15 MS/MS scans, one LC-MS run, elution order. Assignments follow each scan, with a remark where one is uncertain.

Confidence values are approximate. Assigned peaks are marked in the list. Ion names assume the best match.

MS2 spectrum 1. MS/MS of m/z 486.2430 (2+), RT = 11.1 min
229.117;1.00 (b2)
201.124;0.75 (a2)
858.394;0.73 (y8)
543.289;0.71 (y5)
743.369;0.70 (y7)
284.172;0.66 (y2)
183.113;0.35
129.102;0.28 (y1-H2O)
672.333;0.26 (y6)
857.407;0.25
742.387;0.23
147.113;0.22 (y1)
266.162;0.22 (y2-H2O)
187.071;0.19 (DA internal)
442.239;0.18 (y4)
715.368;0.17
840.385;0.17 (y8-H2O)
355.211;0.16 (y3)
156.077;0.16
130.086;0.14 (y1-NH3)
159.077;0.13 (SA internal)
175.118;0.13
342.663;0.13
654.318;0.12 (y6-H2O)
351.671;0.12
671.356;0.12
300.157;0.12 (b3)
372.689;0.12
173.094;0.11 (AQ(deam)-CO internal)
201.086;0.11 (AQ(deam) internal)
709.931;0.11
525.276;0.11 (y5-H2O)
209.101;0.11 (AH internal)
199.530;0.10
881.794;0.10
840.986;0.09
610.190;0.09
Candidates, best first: {"LDAQ(deam)TSAHK": 0.99}
From protein: Biotin carboxylase (lpg1829, Q5ZUG9)
Precursor neutral mass: 970.471 Da

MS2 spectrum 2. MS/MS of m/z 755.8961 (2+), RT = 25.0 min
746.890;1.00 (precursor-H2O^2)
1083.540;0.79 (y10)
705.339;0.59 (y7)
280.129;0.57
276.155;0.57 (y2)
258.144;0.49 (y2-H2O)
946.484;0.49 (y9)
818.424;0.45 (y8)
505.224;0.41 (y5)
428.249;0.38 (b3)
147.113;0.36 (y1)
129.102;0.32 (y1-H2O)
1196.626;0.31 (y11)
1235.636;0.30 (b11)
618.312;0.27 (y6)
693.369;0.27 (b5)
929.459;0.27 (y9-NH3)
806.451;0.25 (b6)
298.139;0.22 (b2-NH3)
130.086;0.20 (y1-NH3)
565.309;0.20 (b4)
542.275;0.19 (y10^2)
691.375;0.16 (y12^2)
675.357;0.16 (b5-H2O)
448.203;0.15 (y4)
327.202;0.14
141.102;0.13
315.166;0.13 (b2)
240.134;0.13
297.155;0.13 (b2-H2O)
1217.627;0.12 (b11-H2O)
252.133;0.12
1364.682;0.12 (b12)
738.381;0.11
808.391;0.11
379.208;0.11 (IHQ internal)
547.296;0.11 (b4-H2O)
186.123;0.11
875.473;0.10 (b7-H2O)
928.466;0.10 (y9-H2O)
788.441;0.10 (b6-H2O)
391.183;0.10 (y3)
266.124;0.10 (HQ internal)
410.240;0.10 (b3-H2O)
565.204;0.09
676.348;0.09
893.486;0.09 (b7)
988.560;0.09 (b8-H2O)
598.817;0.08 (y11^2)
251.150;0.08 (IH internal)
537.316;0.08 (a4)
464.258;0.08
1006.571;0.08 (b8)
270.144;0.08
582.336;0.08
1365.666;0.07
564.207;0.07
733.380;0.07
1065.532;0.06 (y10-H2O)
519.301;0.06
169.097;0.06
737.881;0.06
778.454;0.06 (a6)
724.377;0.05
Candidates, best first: {"EK(cam)IHQISLGGDEK": 0.70}
Precursor neutral mass: 1509.778 Da

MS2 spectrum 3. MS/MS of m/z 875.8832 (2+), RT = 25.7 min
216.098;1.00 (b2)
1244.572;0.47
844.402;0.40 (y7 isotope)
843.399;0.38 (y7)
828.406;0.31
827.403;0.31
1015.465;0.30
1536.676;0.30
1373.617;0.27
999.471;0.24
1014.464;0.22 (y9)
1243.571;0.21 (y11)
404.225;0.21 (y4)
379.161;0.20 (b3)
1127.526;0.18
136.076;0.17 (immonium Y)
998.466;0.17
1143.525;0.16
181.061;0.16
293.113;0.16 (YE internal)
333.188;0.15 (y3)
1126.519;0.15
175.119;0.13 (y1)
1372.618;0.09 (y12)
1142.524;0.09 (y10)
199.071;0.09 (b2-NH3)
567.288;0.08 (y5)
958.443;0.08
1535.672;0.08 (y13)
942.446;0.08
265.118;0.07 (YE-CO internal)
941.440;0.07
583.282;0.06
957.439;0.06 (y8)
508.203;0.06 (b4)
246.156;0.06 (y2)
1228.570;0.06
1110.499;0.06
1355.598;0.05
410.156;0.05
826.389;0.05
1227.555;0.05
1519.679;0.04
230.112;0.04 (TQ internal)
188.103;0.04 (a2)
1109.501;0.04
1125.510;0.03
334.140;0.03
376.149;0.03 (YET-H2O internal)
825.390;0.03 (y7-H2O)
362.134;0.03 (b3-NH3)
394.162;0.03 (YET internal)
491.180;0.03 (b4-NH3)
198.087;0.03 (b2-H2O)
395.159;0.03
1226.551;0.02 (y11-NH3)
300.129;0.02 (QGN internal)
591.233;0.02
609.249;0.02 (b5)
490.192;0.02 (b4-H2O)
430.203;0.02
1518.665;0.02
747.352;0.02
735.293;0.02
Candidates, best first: {"SQYETQGNP(ox)YYASAR": 0.70}
Precursor neutral mass: 1749.752 Da

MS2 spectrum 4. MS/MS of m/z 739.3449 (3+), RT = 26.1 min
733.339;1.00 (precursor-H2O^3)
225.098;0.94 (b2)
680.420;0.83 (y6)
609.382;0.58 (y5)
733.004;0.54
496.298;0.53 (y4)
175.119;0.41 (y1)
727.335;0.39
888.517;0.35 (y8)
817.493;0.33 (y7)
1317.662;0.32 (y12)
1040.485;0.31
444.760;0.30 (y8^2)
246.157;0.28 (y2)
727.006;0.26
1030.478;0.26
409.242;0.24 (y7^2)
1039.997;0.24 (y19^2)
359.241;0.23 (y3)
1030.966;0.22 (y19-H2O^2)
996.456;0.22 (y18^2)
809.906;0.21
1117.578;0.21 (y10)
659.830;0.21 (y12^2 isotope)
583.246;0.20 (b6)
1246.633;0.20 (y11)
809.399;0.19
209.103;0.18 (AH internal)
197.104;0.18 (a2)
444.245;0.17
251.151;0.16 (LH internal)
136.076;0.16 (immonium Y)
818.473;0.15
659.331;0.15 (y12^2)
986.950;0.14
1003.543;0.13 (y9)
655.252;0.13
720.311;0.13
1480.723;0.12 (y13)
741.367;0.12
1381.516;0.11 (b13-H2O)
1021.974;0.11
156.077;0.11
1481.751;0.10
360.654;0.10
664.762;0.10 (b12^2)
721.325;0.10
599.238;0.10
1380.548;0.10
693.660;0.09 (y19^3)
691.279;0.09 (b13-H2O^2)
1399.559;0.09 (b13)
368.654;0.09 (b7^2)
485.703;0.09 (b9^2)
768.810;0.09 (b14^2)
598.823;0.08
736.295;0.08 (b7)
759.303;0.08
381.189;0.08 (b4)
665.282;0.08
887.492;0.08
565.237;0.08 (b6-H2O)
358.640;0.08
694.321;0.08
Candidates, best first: {"HSGVSDH(ox)YAENDAHALHLAR": 0.75}
Precursor neutral mass: 2215.013 Da

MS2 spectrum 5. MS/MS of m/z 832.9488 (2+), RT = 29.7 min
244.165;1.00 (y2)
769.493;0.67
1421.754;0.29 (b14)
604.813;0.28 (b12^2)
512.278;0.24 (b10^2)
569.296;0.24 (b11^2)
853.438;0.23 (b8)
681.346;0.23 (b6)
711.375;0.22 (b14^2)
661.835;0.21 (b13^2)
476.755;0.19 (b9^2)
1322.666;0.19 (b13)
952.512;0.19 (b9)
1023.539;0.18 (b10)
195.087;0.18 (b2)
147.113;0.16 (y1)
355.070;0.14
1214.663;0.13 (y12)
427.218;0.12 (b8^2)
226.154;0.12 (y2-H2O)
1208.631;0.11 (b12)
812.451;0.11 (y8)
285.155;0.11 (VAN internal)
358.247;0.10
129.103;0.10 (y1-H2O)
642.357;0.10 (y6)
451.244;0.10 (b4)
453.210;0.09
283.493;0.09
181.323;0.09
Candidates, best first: {"HGAK(cam)MVTAVANANVPK": 0.65, "H(cam)GAKMVTAVANANVPK": 0.10}
Precursor neutral mass: 1663.883 Da

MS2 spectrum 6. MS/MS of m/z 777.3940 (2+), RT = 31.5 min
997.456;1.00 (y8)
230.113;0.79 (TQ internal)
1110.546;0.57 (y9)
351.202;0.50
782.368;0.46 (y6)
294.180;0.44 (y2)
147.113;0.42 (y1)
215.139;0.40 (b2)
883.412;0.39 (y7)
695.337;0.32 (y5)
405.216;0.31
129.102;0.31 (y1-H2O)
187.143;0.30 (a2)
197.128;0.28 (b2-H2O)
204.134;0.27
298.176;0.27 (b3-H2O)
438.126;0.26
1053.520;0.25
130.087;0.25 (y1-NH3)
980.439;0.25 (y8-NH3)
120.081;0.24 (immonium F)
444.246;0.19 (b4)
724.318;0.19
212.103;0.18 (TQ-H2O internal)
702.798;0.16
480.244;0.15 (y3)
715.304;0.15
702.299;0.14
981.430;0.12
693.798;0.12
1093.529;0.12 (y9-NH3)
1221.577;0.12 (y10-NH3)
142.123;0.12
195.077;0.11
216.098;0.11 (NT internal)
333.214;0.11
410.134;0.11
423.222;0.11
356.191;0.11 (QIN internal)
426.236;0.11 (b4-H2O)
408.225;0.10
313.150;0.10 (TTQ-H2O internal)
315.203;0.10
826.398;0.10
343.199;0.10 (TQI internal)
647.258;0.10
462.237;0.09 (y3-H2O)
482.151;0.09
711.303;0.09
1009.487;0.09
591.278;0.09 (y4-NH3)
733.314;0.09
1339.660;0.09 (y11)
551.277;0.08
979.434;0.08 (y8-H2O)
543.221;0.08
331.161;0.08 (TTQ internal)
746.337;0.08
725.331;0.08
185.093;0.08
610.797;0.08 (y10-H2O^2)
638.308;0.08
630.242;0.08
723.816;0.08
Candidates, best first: {"LTTQINTSSQE(cam)FK": 0.70}
Precursor neutral mass: 1552.773 Da

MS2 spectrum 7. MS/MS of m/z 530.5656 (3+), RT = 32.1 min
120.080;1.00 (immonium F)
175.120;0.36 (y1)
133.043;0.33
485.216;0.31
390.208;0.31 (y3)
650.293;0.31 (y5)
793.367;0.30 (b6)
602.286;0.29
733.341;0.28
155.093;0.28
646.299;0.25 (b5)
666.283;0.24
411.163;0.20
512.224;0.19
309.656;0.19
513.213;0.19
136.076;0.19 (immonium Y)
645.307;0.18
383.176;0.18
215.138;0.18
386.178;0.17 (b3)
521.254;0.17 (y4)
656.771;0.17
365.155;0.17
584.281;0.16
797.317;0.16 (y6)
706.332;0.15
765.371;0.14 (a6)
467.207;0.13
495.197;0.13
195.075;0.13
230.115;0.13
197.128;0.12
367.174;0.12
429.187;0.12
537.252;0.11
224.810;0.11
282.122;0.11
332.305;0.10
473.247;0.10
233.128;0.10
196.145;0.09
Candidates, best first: {"N(deam)NRPYFM(ox)EMNTR": 0.45, "NN(deam)RPYFM(ox)EMNTR": 0.25, "N(deam)NRPYFMEM(ox)NTR": 0.25}
From protein: Biotin carboxylase (lpg2664, Q5ZS55)
Precursor neutral mass: 1588.675 Da

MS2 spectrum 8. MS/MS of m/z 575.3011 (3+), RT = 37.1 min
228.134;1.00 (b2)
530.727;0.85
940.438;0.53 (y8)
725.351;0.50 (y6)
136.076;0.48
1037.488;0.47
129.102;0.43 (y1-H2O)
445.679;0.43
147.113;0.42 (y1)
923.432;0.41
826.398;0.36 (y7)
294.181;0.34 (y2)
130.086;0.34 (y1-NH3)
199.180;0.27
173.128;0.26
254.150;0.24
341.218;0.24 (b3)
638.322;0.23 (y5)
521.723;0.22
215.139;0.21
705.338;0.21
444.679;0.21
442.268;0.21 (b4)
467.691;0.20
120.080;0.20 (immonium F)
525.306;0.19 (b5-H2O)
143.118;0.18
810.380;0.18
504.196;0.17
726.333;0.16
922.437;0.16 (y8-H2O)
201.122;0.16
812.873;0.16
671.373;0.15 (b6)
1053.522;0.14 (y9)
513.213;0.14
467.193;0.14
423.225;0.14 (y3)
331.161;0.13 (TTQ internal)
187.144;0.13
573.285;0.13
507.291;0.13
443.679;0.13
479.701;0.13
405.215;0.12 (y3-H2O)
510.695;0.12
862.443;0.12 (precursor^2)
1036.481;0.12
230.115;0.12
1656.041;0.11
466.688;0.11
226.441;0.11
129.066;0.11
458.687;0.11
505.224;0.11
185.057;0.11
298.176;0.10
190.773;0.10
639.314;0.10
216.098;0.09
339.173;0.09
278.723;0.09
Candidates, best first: {"(fo)-AKLTTQINTSSQEFK": 0.50, "AK(fo)LTTQINTSSQEFK": 0.35}
From protein: Propionyl CoA carboxylase beta subunit (lpg1827, Q5ZUH1)
Precursor neutral mass: 1722.881 Da

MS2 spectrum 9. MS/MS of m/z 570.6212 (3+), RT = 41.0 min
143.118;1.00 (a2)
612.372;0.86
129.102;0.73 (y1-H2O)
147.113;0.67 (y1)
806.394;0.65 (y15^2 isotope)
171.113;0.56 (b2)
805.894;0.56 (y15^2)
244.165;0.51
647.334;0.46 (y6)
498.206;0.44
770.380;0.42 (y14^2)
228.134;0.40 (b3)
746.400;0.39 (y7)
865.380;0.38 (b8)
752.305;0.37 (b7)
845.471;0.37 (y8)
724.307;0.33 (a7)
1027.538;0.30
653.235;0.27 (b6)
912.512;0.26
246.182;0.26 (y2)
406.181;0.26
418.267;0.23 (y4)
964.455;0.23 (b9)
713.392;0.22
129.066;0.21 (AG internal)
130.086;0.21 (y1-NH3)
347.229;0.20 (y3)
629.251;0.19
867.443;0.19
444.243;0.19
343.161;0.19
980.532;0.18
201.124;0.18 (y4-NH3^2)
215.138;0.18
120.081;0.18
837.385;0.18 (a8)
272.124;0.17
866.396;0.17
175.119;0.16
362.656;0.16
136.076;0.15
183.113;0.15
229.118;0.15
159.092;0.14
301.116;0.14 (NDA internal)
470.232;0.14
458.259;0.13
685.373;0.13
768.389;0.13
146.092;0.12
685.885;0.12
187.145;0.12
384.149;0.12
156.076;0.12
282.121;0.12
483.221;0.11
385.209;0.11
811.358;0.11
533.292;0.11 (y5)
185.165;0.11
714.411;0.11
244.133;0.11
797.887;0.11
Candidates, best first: {"VAGNEC(cam)VIVVNDATVK, carrying a sodium ion in place of a proton (+21.982 Da) at an undetermined site": 0.90}
From protein: Propionyl CoA carboxylase beta subunit (lpg1827, Q5ZUH1)
Precursor neutral mass: 1708.842 Da

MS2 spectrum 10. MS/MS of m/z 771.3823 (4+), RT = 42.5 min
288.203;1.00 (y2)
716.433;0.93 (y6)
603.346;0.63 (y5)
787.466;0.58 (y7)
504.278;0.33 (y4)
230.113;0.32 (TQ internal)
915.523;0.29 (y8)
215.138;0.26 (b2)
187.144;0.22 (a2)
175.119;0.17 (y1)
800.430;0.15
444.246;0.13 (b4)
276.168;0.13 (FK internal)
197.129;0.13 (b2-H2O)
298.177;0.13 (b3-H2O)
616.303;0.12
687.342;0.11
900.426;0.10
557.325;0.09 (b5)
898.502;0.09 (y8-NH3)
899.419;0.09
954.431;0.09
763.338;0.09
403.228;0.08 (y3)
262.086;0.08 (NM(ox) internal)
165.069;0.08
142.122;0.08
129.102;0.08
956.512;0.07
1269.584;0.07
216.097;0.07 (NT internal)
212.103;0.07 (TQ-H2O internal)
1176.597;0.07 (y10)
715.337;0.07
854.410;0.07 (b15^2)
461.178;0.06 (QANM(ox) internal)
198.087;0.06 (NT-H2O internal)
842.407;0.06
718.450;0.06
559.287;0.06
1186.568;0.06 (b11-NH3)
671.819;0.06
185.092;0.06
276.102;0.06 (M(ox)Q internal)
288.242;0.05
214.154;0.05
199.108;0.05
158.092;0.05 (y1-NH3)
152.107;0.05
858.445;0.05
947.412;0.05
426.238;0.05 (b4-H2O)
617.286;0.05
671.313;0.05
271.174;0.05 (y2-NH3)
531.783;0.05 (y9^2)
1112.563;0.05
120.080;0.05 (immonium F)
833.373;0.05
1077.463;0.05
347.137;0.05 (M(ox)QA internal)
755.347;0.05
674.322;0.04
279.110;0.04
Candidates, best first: {"LTTQINTSSQEFKNN(deam)QANM(ox)QALVTDLR": 0.30, "LTTQIN(deam)TSSQEFKNNQANM(ox)QALVTDLR": 0.25, "LTTQINTSSQEFKN(deam)NQANM(ox)QALVTDLR": 0.25, "LTTQINTSSQ(deam)EFKNNQANM(ox)QALVTDLR": 0.10}
From protein: Propionyl CoA carboxylase beta subunit (lpg1827, Q5ZUH1)
Precursor neutral mass: 3081.500 Da

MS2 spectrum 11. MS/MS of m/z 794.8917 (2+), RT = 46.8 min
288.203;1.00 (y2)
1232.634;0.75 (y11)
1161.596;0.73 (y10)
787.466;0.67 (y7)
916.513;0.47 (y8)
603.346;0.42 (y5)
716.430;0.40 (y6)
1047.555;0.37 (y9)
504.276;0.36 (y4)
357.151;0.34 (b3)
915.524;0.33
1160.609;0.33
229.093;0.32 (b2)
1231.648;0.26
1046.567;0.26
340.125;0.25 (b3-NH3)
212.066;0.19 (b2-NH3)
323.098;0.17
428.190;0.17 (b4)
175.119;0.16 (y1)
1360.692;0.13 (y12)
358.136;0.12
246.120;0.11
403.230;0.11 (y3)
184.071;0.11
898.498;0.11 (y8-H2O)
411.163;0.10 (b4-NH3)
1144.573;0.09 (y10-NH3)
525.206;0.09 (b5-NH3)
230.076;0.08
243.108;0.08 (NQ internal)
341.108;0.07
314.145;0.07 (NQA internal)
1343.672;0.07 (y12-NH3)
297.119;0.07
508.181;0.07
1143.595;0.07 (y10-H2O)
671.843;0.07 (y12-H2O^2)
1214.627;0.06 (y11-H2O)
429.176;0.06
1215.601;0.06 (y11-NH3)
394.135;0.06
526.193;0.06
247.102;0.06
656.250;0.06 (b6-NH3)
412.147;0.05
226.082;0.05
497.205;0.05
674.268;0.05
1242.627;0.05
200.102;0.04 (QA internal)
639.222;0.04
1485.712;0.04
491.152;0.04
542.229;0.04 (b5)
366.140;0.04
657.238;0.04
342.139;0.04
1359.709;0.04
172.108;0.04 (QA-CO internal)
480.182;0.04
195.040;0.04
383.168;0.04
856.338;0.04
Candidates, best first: {"NNQANMQ(deam)ALVTDLR": 0.60, "NNQAN(deam)MQALVTDLR": 0.35}
From protein: Propionyl CoA carboxylase beta subunit (lpg1827, Q5ZUH1)
Precursor neutral mass: 1587.769 Da

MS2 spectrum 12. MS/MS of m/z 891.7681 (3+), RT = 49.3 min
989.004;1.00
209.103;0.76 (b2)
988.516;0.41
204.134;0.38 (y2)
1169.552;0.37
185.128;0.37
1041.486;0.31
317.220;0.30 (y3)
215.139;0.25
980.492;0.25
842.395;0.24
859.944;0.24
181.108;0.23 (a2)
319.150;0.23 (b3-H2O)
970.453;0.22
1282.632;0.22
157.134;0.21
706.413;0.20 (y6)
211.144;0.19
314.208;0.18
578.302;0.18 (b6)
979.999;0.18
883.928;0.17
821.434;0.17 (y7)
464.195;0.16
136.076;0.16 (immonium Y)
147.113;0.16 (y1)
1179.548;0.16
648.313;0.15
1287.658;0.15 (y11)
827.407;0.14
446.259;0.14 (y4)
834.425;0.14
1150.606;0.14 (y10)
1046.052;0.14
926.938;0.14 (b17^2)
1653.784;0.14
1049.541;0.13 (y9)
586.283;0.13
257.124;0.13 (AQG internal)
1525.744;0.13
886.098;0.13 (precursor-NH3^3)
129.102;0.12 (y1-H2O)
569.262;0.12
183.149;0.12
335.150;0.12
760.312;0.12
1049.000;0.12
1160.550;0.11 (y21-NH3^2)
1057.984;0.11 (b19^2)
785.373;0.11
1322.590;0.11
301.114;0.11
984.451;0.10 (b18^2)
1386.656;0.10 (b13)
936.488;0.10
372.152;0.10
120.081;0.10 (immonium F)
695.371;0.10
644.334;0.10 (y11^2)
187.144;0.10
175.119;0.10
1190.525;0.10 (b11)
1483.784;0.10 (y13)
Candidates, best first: {"HAQGAIC(cam)YTTSPVHTLDN(deam)FLELGK": 0.99}
From protein: Oxaloacetate decarboxylase alpha subunit (lpg0466, Q5ZYA6)
Precursor neutral mass: 2672.282 Da

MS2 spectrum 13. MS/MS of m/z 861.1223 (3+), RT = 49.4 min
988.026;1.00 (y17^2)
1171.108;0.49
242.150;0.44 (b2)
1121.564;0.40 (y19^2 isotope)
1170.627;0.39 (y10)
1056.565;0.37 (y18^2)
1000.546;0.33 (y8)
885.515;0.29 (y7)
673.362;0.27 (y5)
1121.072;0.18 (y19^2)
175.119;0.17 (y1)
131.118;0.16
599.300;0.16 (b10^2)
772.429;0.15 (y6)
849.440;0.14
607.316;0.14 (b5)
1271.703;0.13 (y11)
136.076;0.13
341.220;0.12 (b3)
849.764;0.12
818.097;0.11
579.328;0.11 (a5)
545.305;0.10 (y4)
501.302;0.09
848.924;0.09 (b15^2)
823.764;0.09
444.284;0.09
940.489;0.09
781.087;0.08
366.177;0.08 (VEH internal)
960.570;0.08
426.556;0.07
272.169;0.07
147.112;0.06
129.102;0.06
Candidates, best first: {"LQVEHPITEQITGIDLVQEQIR + a sodium ion in place of a proton (+21.982 Da) (site open)": 0.90}
From protein: Biotin carboxylase (lpg2664, Q5ZS55)
Precursor neutral mass: 2580.345 Da

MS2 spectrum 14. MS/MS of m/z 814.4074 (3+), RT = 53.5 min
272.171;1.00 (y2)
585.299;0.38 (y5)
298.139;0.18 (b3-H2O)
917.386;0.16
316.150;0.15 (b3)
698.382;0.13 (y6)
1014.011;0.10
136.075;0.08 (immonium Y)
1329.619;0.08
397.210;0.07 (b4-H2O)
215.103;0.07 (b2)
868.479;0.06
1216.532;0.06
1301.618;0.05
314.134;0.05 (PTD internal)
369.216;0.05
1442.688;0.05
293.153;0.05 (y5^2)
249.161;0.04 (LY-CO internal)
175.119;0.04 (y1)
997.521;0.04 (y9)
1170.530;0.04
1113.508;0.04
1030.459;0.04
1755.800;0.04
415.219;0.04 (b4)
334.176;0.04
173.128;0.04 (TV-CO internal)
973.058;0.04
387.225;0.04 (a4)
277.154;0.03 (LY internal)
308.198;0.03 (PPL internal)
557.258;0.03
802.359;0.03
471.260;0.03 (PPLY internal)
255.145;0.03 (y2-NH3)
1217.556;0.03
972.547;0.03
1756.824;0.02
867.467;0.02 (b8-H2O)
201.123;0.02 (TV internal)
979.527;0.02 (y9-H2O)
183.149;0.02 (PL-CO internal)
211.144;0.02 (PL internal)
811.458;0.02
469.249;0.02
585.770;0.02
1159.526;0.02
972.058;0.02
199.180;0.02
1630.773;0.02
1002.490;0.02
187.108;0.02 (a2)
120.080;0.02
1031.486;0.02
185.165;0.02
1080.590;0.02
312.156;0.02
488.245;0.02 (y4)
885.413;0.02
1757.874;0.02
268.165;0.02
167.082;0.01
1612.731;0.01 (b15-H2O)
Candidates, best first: {"VDTVPPLYDSEDLT(fo)GIIPTDPR": 0.90}
From protein: Propionyl CoA carboxylase beta subunit (lpg1827, Q5ZUH1)
Precursor neutral mass: 2440.200 Da

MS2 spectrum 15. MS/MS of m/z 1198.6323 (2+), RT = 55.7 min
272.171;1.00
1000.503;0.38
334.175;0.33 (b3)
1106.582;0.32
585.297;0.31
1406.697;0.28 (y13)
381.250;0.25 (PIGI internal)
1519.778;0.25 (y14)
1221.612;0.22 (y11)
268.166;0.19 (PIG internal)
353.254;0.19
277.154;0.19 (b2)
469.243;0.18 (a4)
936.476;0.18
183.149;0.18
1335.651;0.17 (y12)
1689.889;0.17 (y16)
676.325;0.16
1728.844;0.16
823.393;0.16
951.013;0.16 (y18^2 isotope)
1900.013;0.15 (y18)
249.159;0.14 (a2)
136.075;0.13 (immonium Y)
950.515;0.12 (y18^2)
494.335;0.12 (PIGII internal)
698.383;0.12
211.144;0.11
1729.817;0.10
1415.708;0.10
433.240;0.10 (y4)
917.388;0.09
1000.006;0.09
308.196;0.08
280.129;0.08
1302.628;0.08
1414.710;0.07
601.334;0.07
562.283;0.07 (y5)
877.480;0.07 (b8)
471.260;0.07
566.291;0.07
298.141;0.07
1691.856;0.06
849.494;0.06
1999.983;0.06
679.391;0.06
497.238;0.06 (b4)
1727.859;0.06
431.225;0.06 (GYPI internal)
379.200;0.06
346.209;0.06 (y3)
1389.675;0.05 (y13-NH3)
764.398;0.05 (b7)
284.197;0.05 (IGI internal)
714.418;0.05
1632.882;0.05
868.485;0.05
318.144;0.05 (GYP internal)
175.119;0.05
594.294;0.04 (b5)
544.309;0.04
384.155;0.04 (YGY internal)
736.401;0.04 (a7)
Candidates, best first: {"LYGYPIGIIANNGILFS(fo)ESAQK": 0.80}
Precursor neutral mass: 2395.250 Da

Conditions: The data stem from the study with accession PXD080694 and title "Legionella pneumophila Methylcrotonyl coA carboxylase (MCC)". The study's record names Legionella pneumophila subsp. pneumophila and Legionella pneumophila subsp. pneumophila str. Philadelphia 1. Endogenous methylcrotonyl-CoA carboxylase from Legionella pneumophila was purified by affinity chromatography and resolved by SDS-PAGE. Excised gel bands were analysed by mass spectrometry to confirm the protein components identified in the cryo-EM structure. Recorded for this sample: strain: Philadelphia 1 (ATCC 33152); extract: StrepXT affinity purification, SDS-PAGE gel band. The protease used was trypsin. Spectra were acquired on Orbitrap Exploris 240.